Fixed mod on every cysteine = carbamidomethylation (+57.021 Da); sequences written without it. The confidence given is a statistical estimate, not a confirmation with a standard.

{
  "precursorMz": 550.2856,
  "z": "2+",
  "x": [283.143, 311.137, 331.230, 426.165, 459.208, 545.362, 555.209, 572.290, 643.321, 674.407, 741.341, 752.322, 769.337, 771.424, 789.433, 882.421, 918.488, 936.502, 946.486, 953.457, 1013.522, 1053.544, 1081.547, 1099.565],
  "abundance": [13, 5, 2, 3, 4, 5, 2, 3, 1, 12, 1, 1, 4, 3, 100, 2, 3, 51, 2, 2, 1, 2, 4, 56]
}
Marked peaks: 331.230 y3, 545.362 y4, 674.407 y5, 789.433 y6, 936.502 y7, 311.137 b2, 426.165 b3, 555.209 b4, 769.337 b5, 882.421 b6, 953.457 b7, 771.424 y6-H2O, 918.488 y7-H2O, 283.143 a2, 741.341 a5, 1099.565 parent, 459.208 int(DEK[+86.0368]), 572.290 int(DEK[+86.0368]I)
Putative peptide: YFDEK[+86.0368]IAK (90%)
PTMs: hydroxyisobutyrylation on K5; Calculated monoisotopic mass: 1098.5597 Da; Share of listed intensity explained: 96%; Bonds covered: 7 of 7; Source protein: D-beta-hydroxybutyrate dehydrogenase, mitochondrial (Bdh1, Q80XN0); Taxon: Mus musculus; Residues the ladder does not order: none

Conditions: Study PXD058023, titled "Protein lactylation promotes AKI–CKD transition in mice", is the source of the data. Sampled organism(s): Mus musculus. The sample: material: kidney. The proteins underwent trypsin digestion. Source instrument: timsTOF Pro. These are deconvoluted peaks, so an ion of higher charge, the precursor included, can appear at its 1+ m/z.